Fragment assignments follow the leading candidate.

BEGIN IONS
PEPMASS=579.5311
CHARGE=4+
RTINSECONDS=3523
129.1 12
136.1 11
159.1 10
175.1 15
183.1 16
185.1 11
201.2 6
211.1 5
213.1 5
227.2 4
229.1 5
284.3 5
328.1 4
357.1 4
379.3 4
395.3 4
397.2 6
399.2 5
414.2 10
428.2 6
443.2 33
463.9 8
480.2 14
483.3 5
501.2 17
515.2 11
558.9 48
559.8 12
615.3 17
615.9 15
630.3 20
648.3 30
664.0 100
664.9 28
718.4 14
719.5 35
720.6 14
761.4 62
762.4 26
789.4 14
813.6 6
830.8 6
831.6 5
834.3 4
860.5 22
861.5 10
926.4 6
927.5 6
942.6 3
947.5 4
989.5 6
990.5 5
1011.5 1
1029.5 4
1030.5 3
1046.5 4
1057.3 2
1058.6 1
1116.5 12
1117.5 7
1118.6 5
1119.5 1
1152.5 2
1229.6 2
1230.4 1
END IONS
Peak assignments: 175.1 [y1 +R], 718.4 [y5], 789.4 [y6 +A], 395.3 [y6(2+)], 926.4 [y7 +H], 463.9 [y7(2+)], 1029.5 [y8 +C], 1116.5 [y9 +S], 558.9 [y9(2+)], 1229.6 [y10 +I], 615.3 [y10(2+)], 664.0 [y11(2+) +P], 443.2 [y11(3+)], 834.3 [y14(2+) +LVE], 414.2 [b3 +(+42.01)-AYH], 501.2 [b4 +S], 648.3 [b5 +F], 761.4 [b6 +L], 860.5 [b7 +V], 989.5 [b8 +E], 719.5 [y12-H2O(2+)], 942.6 [y16-H2O(2+)], 483.3 [b4-H2O], 630.3 [b5-H2O], 515.2 [y4-NH3 or y8(2+)], 136.1 [imm. Y], 159.1 [imm. W], 762.4 [b6 iso1], 861.5 [b7 iso1], 990.5 [b8 iso1], 1030.5 [y8 iso1], 1117.5 [y9 iso1], 1230.4 [y10 iso1]
Assignment: (+42.01)-AYHSFLVEPISCHAWNKDR
Assignment confidence: firm, 99%
Other candidates: none
Mods: acetylation on the N-terminus | Molecular formula: C105H151N29O29S | Monoisotopic mass: 2314.0953 Da | Mass error: -0.0 ppm | Backbone bonds with an ion: 13 of 18 | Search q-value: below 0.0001 | Neutral mass: 2314.095 Da | Order not fixed by the main ion series: A1-H3, W15-D18

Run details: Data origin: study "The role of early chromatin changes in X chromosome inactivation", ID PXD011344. Sample organism: Mus musculus. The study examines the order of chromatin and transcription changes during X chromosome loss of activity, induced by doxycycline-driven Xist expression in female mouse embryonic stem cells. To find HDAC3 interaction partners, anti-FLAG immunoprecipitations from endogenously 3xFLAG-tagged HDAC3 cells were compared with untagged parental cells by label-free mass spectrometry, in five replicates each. Nuclear extracts, anti-FLAG M2 magnetic bead IP, on-bead trypsin/LysC digestion, C18 StageTip desalting; nano-LC on 50 cm C18 column, 100 min gradient, Orbitrap Fusion with HCD fragmentation and ion trap MS2; label-free quantification. Proteins were digested with trypsin. Instrument used: Orbitrap Fusion. Fragmentation used: HCD. Fragment tolerance: 0.5 m/z.